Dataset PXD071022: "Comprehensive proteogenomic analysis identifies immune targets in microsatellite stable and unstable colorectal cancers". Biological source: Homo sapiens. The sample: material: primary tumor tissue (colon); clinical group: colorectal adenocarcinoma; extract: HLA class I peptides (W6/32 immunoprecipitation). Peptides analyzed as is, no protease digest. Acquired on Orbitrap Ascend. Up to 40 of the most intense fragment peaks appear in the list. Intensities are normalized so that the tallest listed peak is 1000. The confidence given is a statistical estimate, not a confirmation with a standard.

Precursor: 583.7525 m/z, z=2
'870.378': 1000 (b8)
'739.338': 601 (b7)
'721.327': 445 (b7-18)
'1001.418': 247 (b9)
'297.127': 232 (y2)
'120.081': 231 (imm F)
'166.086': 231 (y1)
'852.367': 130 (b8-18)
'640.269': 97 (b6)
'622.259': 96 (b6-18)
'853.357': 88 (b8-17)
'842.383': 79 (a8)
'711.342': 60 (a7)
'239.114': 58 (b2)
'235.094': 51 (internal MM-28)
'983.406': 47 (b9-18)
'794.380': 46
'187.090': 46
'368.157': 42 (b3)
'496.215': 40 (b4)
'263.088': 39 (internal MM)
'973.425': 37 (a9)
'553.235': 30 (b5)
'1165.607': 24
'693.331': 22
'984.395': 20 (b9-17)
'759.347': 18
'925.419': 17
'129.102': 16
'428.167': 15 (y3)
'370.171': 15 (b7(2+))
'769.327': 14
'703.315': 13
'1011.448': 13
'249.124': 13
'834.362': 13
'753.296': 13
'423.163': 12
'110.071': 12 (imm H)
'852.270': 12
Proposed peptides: {"THEQGSVMMF": "confident"}
Matched intensity: 93%; Backbone bonds with an ion: 8 of 9; Source protein: Deoxynucleoside triphosphate triphosphohydrolase SAMHD1 (SAMHD1, Q9Y3Z3); Protein positions: 232-241; Organism: Homo sapiens; Stretches of unproven order: T1-H2